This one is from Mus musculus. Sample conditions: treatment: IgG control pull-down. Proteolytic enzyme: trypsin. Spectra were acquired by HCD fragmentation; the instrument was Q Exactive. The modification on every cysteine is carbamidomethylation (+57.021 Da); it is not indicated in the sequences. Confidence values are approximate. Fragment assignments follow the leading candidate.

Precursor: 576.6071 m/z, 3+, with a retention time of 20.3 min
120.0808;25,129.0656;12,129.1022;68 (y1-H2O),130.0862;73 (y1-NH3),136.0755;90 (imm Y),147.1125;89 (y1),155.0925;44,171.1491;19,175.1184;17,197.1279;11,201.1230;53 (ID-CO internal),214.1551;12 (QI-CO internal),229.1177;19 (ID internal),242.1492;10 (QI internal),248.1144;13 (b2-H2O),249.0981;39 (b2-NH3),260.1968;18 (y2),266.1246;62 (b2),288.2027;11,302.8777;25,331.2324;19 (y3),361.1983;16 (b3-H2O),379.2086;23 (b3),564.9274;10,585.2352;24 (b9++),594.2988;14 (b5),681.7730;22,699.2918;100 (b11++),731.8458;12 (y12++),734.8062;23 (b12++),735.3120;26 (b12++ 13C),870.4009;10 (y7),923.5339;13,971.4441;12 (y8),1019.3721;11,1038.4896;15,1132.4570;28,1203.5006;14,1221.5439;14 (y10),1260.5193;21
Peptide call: HQIQSYTCEIDALK with a sodium ion in place of a proton (+21.982 Da); the site is not settled
Est. probability: 90%
Taxon: Mus musculus
Observed mass: 1726.799 Da